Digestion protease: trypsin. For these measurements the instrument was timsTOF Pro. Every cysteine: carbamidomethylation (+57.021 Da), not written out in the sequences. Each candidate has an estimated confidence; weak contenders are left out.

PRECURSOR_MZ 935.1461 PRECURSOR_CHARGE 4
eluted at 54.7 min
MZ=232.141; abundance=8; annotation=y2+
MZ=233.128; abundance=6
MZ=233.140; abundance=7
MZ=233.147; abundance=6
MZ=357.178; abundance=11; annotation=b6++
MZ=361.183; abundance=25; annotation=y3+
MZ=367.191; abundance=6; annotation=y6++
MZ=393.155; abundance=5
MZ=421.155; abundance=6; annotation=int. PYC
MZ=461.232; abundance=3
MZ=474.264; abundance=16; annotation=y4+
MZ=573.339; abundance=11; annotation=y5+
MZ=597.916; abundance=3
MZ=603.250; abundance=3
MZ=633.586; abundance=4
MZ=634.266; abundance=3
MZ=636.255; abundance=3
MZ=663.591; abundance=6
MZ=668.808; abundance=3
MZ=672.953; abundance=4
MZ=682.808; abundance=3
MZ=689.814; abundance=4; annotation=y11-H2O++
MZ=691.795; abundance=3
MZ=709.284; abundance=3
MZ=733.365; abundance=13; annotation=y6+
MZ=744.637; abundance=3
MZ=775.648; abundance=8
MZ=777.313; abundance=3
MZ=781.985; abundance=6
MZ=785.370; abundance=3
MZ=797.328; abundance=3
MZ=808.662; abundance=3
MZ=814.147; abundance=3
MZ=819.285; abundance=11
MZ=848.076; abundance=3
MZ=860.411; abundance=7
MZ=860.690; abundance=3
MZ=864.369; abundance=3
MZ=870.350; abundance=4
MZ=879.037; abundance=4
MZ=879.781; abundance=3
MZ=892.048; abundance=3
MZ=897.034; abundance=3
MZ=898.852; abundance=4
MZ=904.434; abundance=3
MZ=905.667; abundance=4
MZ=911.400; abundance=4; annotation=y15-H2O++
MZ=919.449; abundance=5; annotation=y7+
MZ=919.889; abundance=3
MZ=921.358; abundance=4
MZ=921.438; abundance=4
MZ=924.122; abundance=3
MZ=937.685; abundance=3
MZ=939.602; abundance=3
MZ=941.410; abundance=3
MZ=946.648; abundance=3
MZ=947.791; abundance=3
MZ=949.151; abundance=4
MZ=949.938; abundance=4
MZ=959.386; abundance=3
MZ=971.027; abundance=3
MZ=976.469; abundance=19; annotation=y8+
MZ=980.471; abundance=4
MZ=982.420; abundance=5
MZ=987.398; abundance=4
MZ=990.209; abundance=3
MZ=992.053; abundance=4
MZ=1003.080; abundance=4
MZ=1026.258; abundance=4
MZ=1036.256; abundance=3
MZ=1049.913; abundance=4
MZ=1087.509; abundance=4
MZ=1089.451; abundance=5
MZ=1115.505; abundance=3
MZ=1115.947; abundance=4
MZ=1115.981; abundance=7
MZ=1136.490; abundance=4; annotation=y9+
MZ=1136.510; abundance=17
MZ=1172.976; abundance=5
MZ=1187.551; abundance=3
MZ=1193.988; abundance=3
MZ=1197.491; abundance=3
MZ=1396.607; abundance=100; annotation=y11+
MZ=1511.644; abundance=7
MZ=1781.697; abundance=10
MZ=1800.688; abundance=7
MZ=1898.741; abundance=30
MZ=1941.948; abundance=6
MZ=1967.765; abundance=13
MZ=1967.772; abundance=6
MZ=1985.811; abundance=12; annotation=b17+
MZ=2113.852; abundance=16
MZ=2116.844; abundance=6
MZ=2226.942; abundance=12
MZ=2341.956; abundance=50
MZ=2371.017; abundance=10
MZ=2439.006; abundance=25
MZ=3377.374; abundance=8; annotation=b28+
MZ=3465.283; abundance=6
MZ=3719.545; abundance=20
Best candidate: RPVAECGDHLDCQSCLSAREPYCGWCVLEGR [fairly confident]
Modified residues: only the fixed ones; Chemical formula: C153H237N49O51S5; Precursor mass error: -13.6 ppm; Cleavages seen: 11 of 30; Measured neutral mass: 3736.555 Da